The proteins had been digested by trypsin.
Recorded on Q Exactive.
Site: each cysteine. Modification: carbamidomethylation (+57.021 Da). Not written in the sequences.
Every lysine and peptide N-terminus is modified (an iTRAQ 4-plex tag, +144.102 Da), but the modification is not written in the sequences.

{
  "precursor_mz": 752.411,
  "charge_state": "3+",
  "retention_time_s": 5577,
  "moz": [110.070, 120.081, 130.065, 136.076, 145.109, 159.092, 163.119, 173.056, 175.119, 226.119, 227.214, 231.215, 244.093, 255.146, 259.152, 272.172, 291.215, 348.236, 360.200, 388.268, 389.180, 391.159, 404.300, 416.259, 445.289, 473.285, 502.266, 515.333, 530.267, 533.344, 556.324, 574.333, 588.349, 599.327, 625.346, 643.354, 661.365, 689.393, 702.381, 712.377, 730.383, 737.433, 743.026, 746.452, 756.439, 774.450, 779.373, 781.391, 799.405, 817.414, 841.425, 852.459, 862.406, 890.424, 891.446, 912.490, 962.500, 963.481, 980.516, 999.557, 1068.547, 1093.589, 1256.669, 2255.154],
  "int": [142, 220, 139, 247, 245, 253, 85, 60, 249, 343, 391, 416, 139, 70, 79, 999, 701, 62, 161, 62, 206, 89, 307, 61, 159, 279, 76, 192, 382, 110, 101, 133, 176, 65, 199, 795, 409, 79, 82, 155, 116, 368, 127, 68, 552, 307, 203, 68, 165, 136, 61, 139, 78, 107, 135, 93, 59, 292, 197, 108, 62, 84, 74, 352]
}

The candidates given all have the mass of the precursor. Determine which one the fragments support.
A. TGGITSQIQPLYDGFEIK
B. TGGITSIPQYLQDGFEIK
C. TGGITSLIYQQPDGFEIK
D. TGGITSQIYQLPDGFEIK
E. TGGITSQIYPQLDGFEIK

B (TGGITSIPQYLQDGFEIK). b and y ions that find a matching peak: 9 for A, 13 for B, 10 for C, 9 for D and 10 for E.

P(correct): 0.99
Assigned peaks:
- 120.081: imm. F
- 136.076: imm. Y
- 145.109: tag ion
- 173.056: DG internal
- 226.119: PQ internal
- 244.093: QD internal
- 291.215: y1+
- 360.200: b3+
- 389.180: PQY internal
- 404.300: y2+
- 445.289: a4+
- 473.285: b4+
- 502.266: IPQY internal
- 515.333: y3-H2O+
- 533.344: y3+
- 556.324: b5-H2O+
- 574.333: b5+
- 643.354: b6-H2O+
- 661.365: b6+
- 737.433: y5+
- 746.452: a7+
- 756.439: b7-H2O+
- 774.450: b7+
- 852.459: y6+
- 962.500: y7-H2O+
- 980.516: y7+
- 999.557: b9+
- 1256.669: y9+
Likely co-fragmented peptide: NVGDLSSLSSWTAEQFDPR (3+, m/z 751.70): y1+ 175.119, y2+ 272.172, b4+ 530.267, b6+ 730.383, b7+ 817.414, y7+ 862.406